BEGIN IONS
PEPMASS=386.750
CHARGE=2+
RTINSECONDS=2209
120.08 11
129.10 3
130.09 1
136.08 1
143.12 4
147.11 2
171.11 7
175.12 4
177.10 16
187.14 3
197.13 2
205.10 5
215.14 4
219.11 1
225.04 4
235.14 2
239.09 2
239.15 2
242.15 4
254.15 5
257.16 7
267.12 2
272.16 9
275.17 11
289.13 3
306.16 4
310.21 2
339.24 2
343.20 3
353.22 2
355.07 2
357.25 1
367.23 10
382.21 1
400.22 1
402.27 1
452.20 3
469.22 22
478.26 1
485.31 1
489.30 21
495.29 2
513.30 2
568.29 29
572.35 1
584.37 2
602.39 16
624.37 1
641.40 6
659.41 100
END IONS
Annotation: y1 +K at 147.11, y2 +Q at 275.17, y4 +TL at 489.30, y5 +L at 602.39, y6 +G at 659.41, b2 +IG at 171.11, y1-H2O at 129.10, y1-NH3 at 130.09, y2-H2O at 257.16, y5-H2O at 584.37, y6-H2O at 641.40, b4-H2O at 367.23, a2 at 143.12, int LT-CO at 187.14, int LT-H2O at 197.13, int LT at 215.14, int LQ at 242.15, int GLT-H2O at 254.15, int GLT at 272.16, int TLQ at 343.20
Call: IGLTLQK
Chance of being right: 0.99
Elemental formula: C35H65N9O10 | Matched intensity: 62% | Protein: Peptide chain release factor 1 (prfA, P66018) | Organism: Staphylococcus aureus | Precursor neutral mass: 771.485 Da

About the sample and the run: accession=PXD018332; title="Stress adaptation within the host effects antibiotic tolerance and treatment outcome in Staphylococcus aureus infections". Derived from Staphylococcus aureus. Proteins were digested with trypsin. The mass spectrometer used for acquisition was Q Exactive.